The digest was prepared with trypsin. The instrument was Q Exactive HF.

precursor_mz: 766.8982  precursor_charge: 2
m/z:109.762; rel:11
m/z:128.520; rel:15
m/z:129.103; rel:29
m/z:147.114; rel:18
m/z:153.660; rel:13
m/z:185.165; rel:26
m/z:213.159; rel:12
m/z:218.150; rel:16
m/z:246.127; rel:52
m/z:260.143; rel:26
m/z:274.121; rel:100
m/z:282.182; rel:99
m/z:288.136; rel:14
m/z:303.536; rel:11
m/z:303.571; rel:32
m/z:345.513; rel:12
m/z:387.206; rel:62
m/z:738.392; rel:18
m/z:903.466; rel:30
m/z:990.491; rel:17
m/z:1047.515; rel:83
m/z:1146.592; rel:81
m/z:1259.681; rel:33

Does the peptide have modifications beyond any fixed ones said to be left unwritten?
Yes. Mods: propionamide on C2.

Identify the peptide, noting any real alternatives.
VC[Propionamide]IVGSGNWGSAIAK [0.99]

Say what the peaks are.
129.103 y1-H2O | 147.114 y1 | 185.165 internal-IV-CO | 213.159 internal-IV | 218.150 y2 | 246.127 a2 | 260.143 internal-C[Propionamide]I-CO | 274.121 b2 | 288.136 internal-C[Propionamide]I | 387.206 b3 | 903.466 y9 | 990.491 y10 | 1047.515 y11 | 1146.592 y12 | 1259.681 y13

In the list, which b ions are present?
b2 and b3.